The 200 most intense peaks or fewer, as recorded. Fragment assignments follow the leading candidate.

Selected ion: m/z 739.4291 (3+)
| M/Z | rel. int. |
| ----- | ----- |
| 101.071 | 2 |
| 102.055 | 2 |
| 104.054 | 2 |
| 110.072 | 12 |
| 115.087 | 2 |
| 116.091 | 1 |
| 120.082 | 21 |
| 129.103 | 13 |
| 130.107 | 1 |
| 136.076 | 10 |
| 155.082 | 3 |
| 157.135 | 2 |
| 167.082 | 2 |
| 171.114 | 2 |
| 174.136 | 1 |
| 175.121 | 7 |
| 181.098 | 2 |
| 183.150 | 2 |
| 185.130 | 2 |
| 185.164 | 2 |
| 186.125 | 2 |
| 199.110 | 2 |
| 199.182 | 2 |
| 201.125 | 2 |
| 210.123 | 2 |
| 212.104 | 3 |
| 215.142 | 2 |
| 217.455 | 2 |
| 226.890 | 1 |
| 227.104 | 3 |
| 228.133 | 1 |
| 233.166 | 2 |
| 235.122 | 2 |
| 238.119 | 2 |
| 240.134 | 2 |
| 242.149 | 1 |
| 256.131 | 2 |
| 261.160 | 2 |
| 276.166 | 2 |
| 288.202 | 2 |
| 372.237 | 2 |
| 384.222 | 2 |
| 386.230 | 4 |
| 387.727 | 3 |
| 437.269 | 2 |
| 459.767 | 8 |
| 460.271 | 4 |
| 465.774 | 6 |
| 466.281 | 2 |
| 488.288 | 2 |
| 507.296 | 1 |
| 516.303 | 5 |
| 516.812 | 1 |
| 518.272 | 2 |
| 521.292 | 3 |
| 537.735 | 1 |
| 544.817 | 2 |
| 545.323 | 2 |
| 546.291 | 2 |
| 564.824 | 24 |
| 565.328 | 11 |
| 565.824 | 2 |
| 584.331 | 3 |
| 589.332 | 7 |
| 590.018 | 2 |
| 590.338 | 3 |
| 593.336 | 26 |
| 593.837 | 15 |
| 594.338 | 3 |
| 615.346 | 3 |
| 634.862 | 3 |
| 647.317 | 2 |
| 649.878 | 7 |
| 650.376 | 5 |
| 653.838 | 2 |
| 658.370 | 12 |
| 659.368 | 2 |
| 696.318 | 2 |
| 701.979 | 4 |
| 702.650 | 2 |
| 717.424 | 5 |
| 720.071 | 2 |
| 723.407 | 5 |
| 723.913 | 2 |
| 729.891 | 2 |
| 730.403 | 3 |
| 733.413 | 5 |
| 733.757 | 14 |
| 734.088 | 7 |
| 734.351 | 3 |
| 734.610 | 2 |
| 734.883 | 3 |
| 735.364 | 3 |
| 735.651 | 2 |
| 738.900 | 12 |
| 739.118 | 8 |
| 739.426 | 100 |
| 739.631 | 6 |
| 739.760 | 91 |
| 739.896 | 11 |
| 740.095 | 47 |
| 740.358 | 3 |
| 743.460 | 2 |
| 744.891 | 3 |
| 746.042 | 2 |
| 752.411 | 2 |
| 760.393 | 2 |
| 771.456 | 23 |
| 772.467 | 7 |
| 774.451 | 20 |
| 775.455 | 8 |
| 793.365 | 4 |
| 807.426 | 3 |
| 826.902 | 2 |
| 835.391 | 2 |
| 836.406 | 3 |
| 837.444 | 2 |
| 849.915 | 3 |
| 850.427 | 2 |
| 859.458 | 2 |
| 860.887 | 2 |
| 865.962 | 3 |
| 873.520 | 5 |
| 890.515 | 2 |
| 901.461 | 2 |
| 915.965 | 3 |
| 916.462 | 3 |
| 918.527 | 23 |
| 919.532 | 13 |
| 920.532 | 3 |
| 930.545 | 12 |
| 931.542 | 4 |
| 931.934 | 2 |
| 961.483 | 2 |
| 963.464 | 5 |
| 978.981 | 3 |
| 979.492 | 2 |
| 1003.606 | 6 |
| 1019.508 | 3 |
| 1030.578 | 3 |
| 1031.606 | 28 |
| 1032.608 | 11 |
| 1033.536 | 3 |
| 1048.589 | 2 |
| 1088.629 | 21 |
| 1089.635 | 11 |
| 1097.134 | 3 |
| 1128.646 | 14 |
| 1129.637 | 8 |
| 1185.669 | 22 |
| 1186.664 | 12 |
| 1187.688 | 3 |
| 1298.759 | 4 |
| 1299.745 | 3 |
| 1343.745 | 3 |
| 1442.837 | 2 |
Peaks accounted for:
imm E: 102.055
imm F: 120.082
int(GP): 155.082
int(LA-CO): 157.135
int(IG): 171.114
y1: 175.121
int(PT-H2O): 181.098
int(LA): 185.130
int(GK): 186.125
int(PT): 199.110
int(FI-CO): 233.166
int(GPT-H2O): 238.119
int(GPT): 256.131
int(FI): 261.160
b7++: 386.230
y7++: 387.727
y8++: 437.269
b8++: 459.767
b8++ 13C: 460.271
y9++: 465.774
y4: 488.288
b9-H2O++: 507.296
b9++: 516.303
b10++: 544.817
b10++ 13C: 545.323
y11++: 564.824
y11++ 13C: 565.328
b11-H2O++: 584.331
y5: 589.332
y5 13C: 590.338
b11++: 593.336
b11++ 13C: 593.837
b11++ 13C2: 594.338
b12-H2O++: 634.862
y13++: 649.878
y13++ 13C: 650.376
b6: 658.370
b6 13C: 659.368
y6: 717.424
y14++: 723.407
y14++ 13C: 723.913
p-H2O+++: 733.413
p-NH3+++: 733.757
p-NH3+++ 13C: 734.088
p+++: 739.426
p+++ 13C: 739.760
p+++ 13C2: 740.095
a7: 743.460
b7: 771.456
y7: 774.451
y7 13C: 775.455
y8: 873.520
b8: 918.527
b8 13C: 919.532
b8 13C2: 920.532
y9: 930.545
y9 13C: 931.542
y20++: 1030.578
b9: 1031.606
b9 13C: 1032.608
b10: 1088.629
b10 13C: 1089.635
y11: 1128.646
b11: 1185.669
b11 13C: 1186.664
y13: 1298.759
b13: 1343.745
b14: 1442.837
Proposed peptide: RPIGSFIFLGPTGVGKTELAR [about even]; alternatively RPLGSFLFLGPTGVGKTELAR [about even]
The I/L forms fit the peaks equally well.
Precursor neutral mass: 2215.265 Da

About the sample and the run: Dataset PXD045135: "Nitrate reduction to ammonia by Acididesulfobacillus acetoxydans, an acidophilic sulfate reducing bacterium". Sample from Acididesulfobacillus acetoxydans. Proteins were cut into peptides with trypsin. Acquired on Orbitrap Exploris 480 with HCD.